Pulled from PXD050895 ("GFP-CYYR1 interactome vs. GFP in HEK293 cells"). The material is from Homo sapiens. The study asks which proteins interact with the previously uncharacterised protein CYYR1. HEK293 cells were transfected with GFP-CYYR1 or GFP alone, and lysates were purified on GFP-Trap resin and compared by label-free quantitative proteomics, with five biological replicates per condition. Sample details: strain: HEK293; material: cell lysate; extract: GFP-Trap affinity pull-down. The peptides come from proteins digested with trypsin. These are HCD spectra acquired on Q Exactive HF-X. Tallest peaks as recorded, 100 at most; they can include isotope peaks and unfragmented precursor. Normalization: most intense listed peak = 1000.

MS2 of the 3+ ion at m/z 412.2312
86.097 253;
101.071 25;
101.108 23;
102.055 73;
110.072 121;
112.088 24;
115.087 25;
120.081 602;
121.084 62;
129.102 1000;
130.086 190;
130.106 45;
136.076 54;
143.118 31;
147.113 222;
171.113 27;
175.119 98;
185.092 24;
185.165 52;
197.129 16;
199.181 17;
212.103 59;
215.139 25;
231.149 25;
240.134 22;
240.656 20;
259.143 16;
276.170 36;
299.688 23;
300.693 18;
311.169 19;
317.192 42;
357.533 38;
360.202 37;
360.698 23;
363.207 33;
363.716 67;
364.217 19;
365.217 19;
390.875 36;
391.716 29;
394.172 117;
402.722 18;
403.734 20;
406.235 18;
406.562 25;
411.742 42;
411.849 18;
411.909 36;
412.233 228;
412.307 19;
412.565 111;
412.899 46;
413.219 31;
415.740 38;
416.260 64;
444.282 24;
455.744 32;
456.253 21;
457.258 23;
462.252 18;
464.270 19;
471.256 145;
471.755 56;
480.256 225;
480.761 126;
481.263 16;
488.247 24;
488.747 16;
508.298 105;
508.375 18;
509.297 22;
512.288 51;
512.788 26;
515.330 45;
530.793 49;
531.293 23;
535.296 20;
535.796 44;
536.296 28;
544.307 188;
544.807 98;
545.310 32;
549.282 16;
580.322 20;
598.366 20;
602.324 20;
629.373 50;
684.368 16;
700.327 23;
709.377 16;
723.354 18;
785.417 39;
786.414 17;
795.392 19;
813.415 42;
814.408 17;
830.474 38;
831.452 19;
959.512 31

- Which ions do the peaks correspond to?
  86.097: Imm-L/I
101.108: Imm-K
102.055: Imm-E
112.088: Imm-R-NH3
120.081: Imm-F
121.084: Imm-F+i
129.102: y1-H2O
130.086: y1-NH3
130.106: y1-H2O+i
147.113: y1
259.143: b2-NH3
276.170: b2
363.207: y9³⁺
365.217: y6²⁺
406.562: p-NH3³⁺
412.233: p³⁺
412.565: p³⁺+i
412.899: p³⁺+2i
415.740: y7²⁺
444.282: y4
471.256: y8-H2O²⁺
471.755: y8-H2O²⁺+i
480.256: y8²⁺
480.761: y8²⁺+i
481.263: y8²⁺+2i
488.247: b8²⁺
488.747: b8²⁺+i
535.296: y9-H2O²⁺
535.796: y9-NH3²⁺
536.296: y9-NH3²⁺+i
544.307: y9²⁺
544.807: y9²⁺+i
545.310: y9²⁺+2i
830.474: y7
959.512: y8

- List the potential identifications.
  FKETERPSIK, secure, 99%